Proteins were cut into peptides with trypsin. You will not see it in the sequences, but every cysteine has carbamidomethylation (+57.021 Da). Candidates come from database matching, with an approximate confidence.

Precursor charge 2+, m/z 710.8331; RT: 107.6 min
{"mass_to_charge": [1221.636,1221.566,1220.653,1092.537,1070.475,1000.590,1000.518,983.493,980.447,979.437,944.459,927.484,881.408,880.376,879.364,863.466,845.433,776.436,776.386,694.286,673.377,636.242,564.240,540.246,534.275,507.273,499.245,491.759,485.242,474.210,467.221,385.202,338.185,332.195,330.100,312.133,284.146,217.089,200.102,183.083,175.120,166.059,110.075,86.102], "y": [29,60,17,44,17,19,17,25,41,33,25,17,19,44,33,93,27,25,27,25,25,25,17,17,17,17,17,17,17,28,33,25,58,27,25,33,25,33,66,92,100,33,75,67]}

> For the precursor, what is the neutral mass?
With 1.00728 as the proton mass, (m/z − 1.00728) × 2 = 1419.652 Da.

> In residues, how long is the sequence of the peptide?
Length: 12 residues.

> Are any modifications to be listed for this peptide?
Yes. The peptide carries the following: deamidation on N6.

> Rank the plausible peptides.
AQELVN[Deamidated]ACMEVR
How sure: 0.95
Could also be: -

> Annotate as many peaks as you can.
ion	m/z
y(1)	175.12
y(4)	534.28
y(7)	880.38
y(8)	979.44
y(9)	1092.54
y(10)	1221.57
b(2)	200.10